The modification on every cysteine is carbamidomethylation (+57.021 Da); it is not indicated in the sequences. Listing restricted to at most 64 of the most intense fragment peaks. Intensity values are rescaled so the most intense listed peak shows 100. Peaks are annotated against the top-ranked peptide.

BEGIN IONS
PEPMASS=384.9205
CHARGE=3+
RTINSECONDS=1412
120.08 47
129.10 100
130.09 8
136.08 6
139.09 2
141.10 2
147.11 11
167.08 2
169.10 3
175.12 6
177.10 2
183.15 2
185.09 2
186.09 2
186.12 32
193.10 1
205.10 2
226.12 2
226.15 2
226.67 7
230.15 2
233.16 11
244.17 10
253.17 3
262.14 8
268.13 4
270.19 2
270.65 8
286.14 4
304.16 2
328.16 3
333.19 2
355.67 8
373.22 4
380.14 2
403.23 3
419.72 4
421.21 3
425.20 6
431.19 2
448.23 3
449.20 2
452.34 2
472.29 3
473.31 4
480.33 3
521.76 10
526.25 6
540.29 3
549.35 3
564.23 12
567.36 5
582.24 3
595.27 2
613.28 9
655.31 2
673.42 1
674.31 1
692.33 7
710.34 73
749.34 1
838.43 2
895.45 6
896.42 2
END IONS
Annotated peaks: 147.11 y1, 244.17 y2, 473.31 y4, 673.42 y6, 270.19 b2, 480.33 b4, 567.36 b5, 129.10 y1-H2O, 130.09 y1-NH3, 226.15 y2-H2O, 253.17 b2-NH3, 175.12 b3-H2O++, 549.35 b5-H2O, 452.34 a4
Best hit: LRPLSLTKPK
Conf.: strong, 90%
Mods: none; Formula: C53H97N15O13; Calculated monoisotopic mass: 1151.7390 Da; Precursor mass error: +0.6 ppm; Matched intensity: 32%; Observed mass: 1151.740 Da; Stretches of unproven order: L1-R2, P3-L4, T7-K8

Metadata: enzyme=trypsin. For these measurements the instrument was Orbitrap Exploris 480 and fragmentation was done by HCD.